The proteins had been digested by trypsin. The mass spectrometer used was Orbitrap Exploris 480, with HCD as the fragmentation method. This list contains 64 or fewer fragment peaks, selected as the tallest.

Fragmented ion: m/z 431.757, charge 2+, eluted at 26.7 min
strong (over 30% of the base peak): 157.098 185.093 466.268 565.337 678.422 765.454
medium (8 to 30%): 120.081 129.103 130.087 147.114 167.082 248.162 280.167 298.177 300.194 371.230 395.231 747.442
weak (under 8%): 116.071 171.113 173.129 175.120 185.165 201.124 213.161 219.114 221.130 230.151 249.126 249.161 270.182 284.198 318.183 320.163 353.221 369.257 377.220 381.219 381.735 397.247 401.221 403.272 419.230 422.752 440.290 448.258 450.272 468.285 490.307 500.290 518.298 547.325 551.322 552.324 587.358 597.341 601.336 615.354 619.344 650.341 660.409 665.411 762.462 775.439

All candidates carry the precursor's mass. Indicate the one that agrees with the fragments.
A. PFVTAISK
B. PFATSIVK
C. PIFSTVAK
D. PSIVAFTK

Pick D, PSIVAFTK. Matching the b and y ions to the spectrum gives 2 for A, 2 for B, 2 for C and 12 for D.

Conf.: firm
Peaks accounted for: 147.114 -> y1, 248.162 -> y2, 395.231 -> y3, 466.268 -> y4, 565.337 -> y5, 678.422 -> y6, 765.454 -> y7, 185.093 -> b2, 298.177 -> b3, 397.247 -> b4, 468.285 -> b5, 615.354 -> b6, 129.103 -> y1-H2O, 130.087 -> y1-NH3, 230.151 -> y2-H2O, 377.220 -> y3-H2O, 448.258 -> y4-H2O, 547.325 -> y5-H2O, 660.409 -> y6-H2O, 747.442 -> y7-H2O, 167.082 -> b2-H2O, 280.167 -> b3-H2O, 450.272 -> b5-H2O, 597.341 -> b6-H2O, 157.098 -> a2, 270.182 -> a3, 440.290 -> a5, 587.358 -> a6, 422.752 -> precursor-H2O²⁺, 171.113 -> internal-VA, 173.129 -> internal-SI-CO, 185.165 -> internal-IV-CO, 201.124 -> internal-SI, 213.161 -> internal-IV, 219.114 -> internal-AF, 221.130 -> internal-FT-CO, 249.126 -> internal-FT, 284.198 -> internal-IVA, 300.194 -> internal-SIV, 318.183 -> internal-VAF, 320.163 -> internal-AFT, 371.230 -> internal-SIVA, 419.230 -> internal-VAFT, 120.081 -> immonium F